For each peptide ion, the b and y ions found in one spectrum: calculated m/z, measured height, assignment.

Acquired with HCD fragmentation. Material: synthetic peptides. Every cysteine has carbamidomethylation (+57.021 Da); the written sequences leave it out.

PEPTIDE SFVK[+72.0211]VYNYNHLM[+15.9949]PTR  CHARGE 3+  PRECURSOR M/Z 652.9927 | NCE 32
- 175.119 <19> <y_1>
- 235.108 <100> <b_2>
- 317.173 <2> <y_5²⁺>
- 334.176 <15> <b_3>
- 373.219 <39> <y_3>
- 385.703 <4> <y_6²⁺>
- 398.716 <11> <b_6²⁺>
- 442.724 <1> <y_7²⁺>
- 520.255 <20> <y_4>
- 524.256 <14> <y_8²⁺>
- 534.292 <15> <b_4>
- 581.277 <21> <y_9²⁺>
- 633.339 <19> <y_5>
- 662.809 <52> <y_10²⁺>
- 662.820 <52> <b_10²⁺>
- 712.343 <43> <y_11²⁺>
- 719.362 <2> <b_11²⁺>
- 770.398 <12> <y_6>
- 796.424 <1> <b_6>
- 812.401 <34> <y_12²⁺>
- 861.935 <9> <y_13²⁺>
- 884.441 <12> <y_7>
- 935.469 <1> <y_14²⁺>
- 1047.504 <8> <y_8>
- 1161.547 <8> <y_9>
- 1187.573 <2> <b_9>
- 1324.610 <9> <y_10>
- 1324.632 <9> <b_10>
- 1423.679 <3> <y_11>

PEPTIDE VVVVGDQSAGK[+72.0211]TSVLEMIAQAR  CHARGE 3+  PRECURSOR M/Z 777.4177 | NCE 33
- 175.119 <52> <y_1>
- 199.144 <70> <b_2>
- 246.156 <17> <y_2>
- 298.213 <51> <b_3>
- 374.215 <32> <y_3>
- 397.281 <8> <b_4>
- 445.252 <54> <y_4>
- 558.336 <41> <y_5>
- 569.329 <8> <b_6>
- 689.376 <51> <y_6>
- 697.388 <17> <b_7>
- 784.420 <9> <b_8>
- 818.419 <76> <y_7>
- 931.503 <100> <y_8>
- 938.975 <11> <y_17²⁺>
- 1030.571 <20> <y_9>
- 1117.603 <31> <y_10>
- 1218.651 <34> <y_11>
- 1475.789 <9> <y_13>
- 1633.858 <5> <y_15>

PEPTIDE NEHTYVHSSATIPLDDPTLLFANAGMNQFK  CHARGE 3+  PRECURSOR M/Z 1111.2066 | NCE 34
- 147.113 <14> <y_1>
- 244.093 <4> <b_2>
- 294.181 <22> <y_2>
- 381.152 <11> <b_3>
- 422.240 <8> <y_3>
- 441.199 <100> <b_7²⁺>
- 482.199 <12> <b_4>
- 484.715 <6> <b_8²⁺>
- 536.283 <22> <y_4>
- 563.749 <8> <b_10²⁺>
- 614.273 <15> <b_11²⁺>
- 645.263 <12> <b_5>
- 667.323 <6> <y_5>
- 724.345 <20> <y_6>
- 744.331 <41> <b_6>
- 795.382 <24> <y_7>
- 881.390 <14> <b_7>
- 909.425 <20> <y_8>
- 980.462 <28> <y_9>
- 1055.454 <5> <b_9>
- 1103.564 <7> <y_20²⁺>
- 1126.491 <12> <b_10>
- 1127.530 <53> <y_10>
- 1227.539 <9> <b_11>
- 1240.614 <20> <y_11>
- 1340.623 <25> <b_12>
- 1353.698 <7> <y_12>
- 1551.799 <12> <y_14>

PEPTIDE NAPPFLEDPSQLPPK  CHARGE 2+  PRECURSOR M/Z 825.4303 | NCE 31
- 147.113 <15> <y_1>
- 186.087 <10> <b_2>
- 244.166 <35> <y_2>
- 283.140 <15> <b_3>
- 341.218 <74> <y_3>
- 454.302 <6> <y_4>
- 527.261 <1> <b_5>
- 582.361 <3> <y_5>
- 684.364 <3> <y_12²⁺>
- 732.890 <100> <y_13²⁺>
- 766.446 <26> <y_7>
- 769.388 <1> <b_7>
- 881.473 <2> <y_8>
- 884.415 <3> <b_8>
- 981.468 <2> <b_9>
- 1010.515 <7> <y_9>
- 1068.500 <5> <b_10>
- 1123.599 <3> <y_10>
- 1196.558 <1> <b_11>
- 1270.668 <5> <y_11>
- 1367.721 <12> <y_12>
- 1406.695 <1> <b_13>
- 1464.773 <3> <y_13>